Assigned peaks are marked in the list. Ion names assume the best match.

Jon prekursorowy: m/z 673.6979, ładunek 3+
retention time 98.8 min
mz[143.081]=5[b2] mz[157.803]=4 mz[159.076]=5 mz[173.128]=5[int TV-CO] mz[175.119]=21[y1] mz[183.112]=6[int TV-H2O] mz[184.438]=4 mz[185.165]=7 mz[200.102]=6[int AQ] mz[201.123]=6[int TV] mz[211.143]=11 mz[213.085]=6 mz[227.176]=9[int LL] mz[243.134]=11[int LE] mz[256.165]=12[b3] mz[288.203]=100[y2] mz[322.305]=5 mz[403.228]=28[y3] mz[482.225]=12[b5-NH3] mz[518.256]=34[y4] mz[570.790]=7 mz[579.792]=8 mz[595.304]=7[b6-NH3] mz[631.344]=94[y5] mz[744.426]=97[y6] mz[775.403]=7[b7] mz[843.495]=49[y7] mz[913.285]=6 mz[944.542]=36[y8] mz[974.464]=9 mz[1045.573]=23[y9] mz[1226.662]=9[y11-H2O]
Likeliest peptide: AALENLYAQTTVLLDDLR
ID confidence: 0.99
Close rivals: none
Molecular formula: C89H147N23O30
Monoisotopic mass: 2018.0684 Da
Explained intensity: 89%
Bond coverage: 12 of 17
Protein: Protein SSH4 (SMACR_08383, A0A8S8ZRV3)
Location: 683-700

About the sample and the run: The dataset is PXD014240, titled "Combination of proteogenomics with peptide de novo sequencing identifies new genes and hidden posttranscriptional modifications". The sample is from Sordaria macrospora. Sample details: strain: R19027 (wild type); genotype: wild type; genome: PRJNA391581; material: mycelium; time: 7 days; medium: BMM liquid medium; method: trypsin digestion, pH 8. The enzyme used for digestion was trypsin.